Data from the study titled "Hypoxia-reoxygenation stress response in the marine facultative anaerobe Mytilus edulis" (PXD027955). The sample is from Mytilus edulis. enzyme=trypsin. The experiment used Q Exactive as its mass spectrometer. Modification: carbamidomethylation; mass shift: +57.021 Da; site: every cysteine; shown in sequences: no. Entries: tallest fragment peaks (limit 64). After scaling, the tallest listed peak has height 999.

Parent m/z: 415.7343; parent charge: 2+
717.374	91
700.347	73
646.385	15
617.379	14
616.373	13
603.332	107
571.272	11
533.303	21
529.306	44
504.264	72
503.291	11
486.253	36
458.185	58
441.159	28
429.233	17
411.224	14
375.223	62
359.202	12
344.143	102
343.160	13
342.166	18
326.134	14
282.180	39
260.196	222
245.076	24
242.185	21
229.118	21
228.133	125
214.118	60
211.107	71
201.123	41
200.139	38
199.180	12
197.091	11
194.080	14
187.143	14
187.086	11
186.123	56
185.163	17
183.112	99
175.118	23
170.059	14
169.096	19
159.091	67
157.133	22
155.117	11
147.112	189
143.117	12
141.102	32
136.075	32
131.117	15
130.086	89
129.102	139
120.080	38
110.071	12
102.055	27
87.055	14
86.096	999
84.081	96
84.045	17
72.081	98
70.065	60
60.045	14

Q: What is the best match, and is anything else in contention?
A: LNVEDIK [very strong]

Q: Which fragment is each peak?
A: 147.112 = y1, 260.196 = y2, 375.223 = y3, 504.264 = y4, 603.332 = y5, 717.374 = y6, 228.133 = b2, 571.272 = b5, 129.102 = y1-H2O, 130.086 = y1-NH3, 242.185 = y2-H2O, 486.253 = y4-H2O, 700.347 = y6-NH3, 211.107 = b2-NH3, 200.139 = a2, 186.123 = internal-NV-CO, 201.123 = internal-VE-CO, 214.118 = internal-NV, 229.118 = internal-VE, 245.076 = internal-ED, 326.134 = internal-VED-H2O, 343.160 = internal-NVE, 344.143 = internal-VED, 458.185 = internal-NVED, 72.081 = imm V, 84.045 = imm E-H2O, 84.081 = imm K-NH3, 86.096 = imm L/I, 87.055 = imm N, 102.055 = imm E

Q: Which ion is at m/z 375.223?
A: The identity of the m/z 375.223 peak is y3: the last 3 residues (DIK), charge 1+.

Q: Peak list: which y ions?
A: y1, y2, y3, y4, y5 and y6.

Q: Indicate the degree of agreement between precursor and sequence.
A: The error is -0.6 ppm relative to the theoretical m/z of 415.7345.